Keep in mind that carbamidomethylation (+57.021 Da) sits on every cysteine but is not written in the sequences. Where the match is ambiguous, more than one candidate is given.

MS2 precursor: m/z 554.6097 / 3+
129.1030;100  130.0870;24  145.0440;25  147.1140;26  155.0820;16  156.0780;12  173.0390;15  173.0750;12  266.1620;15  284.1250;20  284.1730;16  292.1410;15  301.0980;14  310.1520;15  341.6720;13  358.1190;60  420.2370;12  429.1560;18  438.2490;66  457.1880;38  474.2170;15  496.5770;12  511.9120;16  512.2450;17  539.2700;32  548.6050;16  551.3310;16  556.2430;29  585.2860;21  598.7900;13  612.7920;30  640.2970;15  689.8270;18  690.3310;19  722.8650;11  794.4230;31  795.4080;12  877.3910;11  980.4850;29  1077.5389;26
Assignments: no ion series assigned
Best hit: no reliable match
Observed mass: 1660.807 Da

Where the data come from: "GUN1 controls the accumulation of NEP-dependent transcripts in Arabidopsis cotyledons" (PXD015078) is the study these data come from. Material from Arabidopsis thaliana was analysed. The sample: strain: Col-0; genotype: wild type; material: seedlings (cotyledons); treatment: lincomycin; time: 6 days after sowing; extract: soluble protein fraction. Digestion: trypsin. Instrument of acquisition: Q Exactive.